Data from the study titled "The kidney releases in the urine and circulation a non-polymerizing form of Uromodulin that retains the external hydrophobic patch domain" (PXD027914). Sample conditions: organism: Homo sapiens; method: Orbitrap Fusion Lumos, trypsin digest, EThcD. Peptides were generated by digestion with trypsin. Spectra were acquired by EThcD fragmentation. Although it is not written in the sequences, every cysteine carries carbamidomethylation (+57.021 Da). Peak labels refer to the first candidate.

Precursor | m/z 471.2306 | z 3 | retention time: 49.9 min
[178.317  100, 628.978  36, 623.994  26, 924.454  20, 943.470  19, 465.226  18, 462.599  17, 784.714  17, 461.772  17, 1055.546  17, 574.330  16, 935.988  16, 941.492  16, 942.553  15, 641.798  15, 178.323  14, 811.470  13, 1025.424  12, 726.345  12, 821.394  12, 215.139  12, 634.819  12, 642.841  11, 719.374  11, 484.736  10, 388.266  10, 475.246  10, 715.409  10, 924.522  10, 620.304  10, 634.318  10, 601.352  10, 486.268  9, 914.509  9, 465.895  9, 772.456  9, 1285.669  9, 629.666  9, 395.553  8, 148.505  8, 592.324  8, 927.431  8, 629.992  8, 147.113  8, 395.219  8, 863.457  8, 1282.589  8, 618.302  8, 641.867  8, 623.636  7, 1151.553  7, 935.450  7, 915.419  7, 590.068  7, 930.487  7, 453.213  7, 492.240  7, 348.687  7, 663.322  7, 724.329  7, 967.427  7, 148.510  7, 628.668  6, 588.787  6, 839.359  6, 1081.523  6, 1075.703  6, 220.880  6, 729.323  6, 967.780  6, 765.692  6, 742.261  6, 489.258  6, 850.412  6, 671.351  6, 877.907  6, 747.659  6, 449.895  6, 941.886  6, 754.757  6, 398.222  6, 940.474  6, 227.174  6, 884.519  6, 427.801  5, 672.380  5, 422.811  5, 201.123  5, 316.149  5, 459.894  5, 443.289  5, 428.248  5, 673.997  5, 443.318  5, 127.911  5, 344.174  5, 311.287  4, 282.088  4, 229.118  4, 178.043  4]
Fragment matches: y1 = 147.113, c3 = 388.266, precursor-CH4SO 3+ = 449.895, precursor-H2O 3+ = 465.226, c5 = 574.330, c11 2+ = 641.798, z6 = 724.329, z7 = 839.359, c8 = 967.427, z9 = 1025.424, c10 = 1151.553, c11 = 1282.589
Best hit: LRTEGDMM[Oxidation]LAMK
Confidence: 50%
Alternative assignments: LRTEGDM[Oxidation]MLAMK (40%)
Too few site-determining ions to place the modification firmly.
Observed mass: 1410.670 Da